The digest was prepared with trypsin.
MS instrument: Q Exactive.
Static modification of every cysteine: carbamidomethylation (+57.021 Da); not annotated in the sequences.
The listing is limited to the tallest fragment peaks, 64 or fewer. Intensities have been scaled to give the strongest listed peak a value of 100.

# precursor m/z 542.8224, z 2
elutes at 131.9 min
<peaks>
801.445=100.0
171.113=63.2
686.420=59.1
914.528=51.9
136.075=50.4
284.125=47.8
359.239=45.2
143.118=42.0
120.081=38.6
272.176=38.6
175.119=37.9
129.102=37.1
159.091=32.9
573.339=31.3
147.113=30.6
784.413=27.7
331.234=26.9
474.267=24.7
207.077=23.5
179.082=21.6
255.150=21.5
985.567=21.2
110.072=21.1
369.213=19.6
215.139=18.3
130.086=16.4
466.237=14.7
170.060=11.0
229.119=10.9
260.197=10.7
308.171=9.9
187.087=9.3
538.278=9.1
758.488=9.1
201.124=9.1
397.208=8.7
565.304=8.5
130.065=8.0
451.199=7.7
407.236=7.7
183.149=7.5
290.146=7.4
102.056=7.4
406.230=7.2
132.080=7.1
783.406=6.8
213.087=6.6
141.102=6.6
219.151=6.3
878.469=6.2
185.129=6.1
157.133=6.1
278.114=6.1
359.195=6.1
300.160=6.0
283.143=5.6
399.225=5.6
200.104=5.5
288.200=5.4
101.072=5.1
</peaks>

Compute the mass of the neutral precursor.
1083.630 Da. Working: subtract the proton mass 1.00728 from the m/z, then multiply by 2.

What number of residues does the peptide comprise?
It has 10 residues.

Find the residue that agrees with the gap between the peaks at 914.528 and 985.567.
Peak-to-peak difference 71.039; matches alanine (A), residue mass 71.037.

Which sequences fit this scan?
VAIDLVDAIR
Reliability: 99%

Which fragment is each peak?
- y(1)+, 175.12
- y(2)+, 288.20
- y(3)+, 359.24
- y(4)+, 474.27
- y(5)+, 573.34
- y(6)+, 686.42
- y(7)+, 801.45
- y(8)+, 914.53
- y(9)+, 985.57
- b(2)+, 171.11
- b(4)+, 399.23
- y(7)-NH3+, 784.41
- a(2)+, 143.12
- AI-CO internal, 157.13
- AI internal, 185.13
- ID-CO internal, 201.12
- ID internal, 229.12

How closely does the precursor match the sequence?
A theoretical m/z of 542.8217 puts the error at +1.3 ppm.

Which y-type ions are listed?
y1, y2, y3, y4, y5, y6, y7, y8 and y9.

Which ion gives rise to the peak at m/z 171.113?
At m/z 171.113: b(2)+, corresponding to the first 2 residues (VA), charge 1+.

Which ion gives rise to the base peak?
That peak, m/z 801.445, is y(7)+: the last 7 residues (DLVDAIR), charge 1+.